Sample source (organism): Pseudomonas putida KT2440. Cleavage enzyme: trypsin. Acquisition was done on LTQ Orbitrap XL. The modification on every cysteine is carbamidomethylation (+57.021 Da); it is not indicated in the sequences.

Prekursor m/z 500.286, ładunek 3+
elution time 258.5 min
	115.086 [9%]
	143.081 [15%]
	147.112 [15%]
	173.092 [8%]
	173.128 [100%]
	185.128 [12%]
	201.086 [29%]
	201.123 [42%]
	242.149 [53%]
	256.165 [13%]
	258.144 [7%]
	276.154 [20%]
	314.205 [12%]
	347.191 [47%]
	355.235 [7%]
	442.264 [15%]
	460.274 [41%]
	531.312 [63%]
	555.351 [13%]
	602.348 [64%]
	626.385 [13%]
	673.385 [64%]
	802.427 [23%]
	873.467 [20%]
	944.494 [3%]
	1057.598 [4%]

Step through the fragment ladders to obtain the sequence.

Precursor: m/z 500.286; charge: 3+; neutral mass: 1497.836 Da.

y ladder (C-terminus first), start = water + proton (19.018):
y1 147.112: +128.094 = K
y2 276.154: +129.042 = E
y3 347.191: +71.037 = A
y4 460.274: +113.083 = L/I
y5 531.312: +71.038 = A
y6 602.348: +71.036 = A
y7 673.385: +71.037 = A
y8 802.427: +129.042 = E
y9 873.467: +71.040 = A
y10 944.494: +71.027 = A
The whole peptide (MH+) lies 554.35 above the last y ion, matching a stretch that the mass alone does not identify

b ions in order from the N-terminus, measured from a proton (1.007):
b2 201.123: +200.116 = a mass that would fit L/I + S, or T + V
b3 314.205: +113.082 = L/I
b4 442.264: +128.059 = Q
b5 555.351: +113.087 = L/I
b6 626.385: +71.034 = A

Putting the steps together: [200.116 Da]LQLAAEAAALAEK. This is not a full sequence. L stands for leucine or isoleucine, which have the same mass.

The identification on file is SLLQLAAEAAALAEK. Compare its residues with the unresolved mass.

200.116 Da is SL, whose residues add up to 200.116.
Whole peptide: calculated 1497.840 Da, measured 1497.836.

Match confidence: near certain
Fragment annotation: y1 = 147.112; y2 = 276.154; y3 = 347.191; y4 = 460.274; y5 = 531.312; y6 = 602.348; y7 = 673.385; y8 = 802.427; y9 = 873.467; y10 = 944.494; b2 = 201.123; b3 = 314.205; b4 = 442.264; b5 = 555.351; b6 = 626.385; y2-H2O = 258.144; a2 = 173.128; int. AA-CO = 115.086; int. AA = 143.081; int. AE-CO = 173.092; int. LA = 185.128; int. AE = 201.086; int. LQ = 242.149; int. LAA = 256.165; int. LLQ = 355.235